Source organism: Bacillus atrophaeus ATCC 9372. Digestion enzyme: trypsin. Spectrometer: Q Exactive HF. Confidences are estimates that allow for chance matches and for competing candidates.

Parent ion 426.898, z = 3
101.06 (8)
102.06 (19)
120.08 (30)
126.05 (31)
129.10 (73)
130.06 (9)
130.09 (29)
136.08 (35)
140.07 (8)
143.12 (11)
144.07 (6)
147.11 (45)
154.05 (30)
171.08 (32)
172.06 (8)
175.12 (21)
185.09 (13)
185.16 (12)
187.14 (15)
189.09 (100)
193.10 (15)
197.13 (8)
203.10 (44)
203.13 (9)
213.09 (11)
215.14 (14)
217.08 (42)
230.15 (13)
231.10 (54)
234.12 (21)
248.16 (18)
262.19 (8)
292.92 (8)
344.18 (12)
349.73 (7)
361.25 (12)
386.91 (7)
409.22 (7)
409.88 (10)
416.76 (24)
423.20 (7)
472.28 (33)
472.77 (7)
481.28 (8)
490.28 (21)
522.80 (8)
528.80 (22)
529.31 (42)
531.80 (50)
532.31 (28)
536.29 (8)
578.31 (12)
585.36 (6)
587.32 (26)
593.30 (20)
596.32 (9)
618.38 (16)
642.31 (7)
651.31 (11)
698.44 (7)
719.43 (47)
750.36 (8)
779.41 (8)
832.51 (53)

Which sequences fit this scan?
SETELTKELTK
Confidence: confident

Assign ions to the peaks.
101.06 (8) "?"
102.06 (19) "imm. E"
120.08 (30) "?"
126.05 (31) "?"
129.10 (73) "y1-H2O"
130.06 (9) "?"
130.09 (29) "y1-NH3"
136.08 (35) "?"
140.07 (8) "?"
143.12 (11) "?"
144.07 (6) "?"
147.11 (45) "y1"
154.05 (30) "?"
171.08 (32) "?"
172.06 (8) "?"
175.12 (21) "?"
185.09 (13) "?"
185.16 (12) "?"
187.14 (15) "int. LT-CO"
189.09 (100) "a2"
193.10 (15) "?"
197.13 (8) "int. LT-H2O"
203.10 (44) "int. ET-CO"
203.13 (9) "?"
213.09 (11) "int. ET-H2O"
215.14 (14) "int. LT"
217.08 (42) "b2"
230.15 (13) "y2-H2O"
231.10 (54) "int. ET"
234.12 (21) "?"
248.16 (18) "y2"
262.19 (8) "?"
292.92 (8) "?"
344.18 (12) "int. TEL"
349.73 (7) "?"
361.25 (12) "y3"
386.91 (7) "?"
409.22 (7) "?"
409.88 (10) "?"
416.76 (24) "y7^2+"
423.20 (7) "?"
472.28 (33) "y4-H2O"
472.77 (7) "y8-NH3^2+"
481.28 (8) "y8^2+"
490.28 (21) "y4"
522.80 (8) "y9-H2O^2+"
528.80 (22) "?"
529.31 (42) "?"
531.80 (50) "y9^2+"
532.31 (28) "?"
536.29 (8) "?"
578.31 (12) "?"
585.36 (6) "?"
587.32 (26) "y10-H2O^2+"
593.30 (20) "?"
596.32 (9) "y10^2+"
618.38 (16) "y5"
642.31 (7) "?"
651.31 (11) "?"
698.44 (7) "?"
719.43 (47) "y6"
750.36 (8) "?"
779.41 (8) "?"
832.51 (53) "y7"

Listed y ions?
y1, y2, y3, y4, y5, y6, y7, y8, y9 and y10.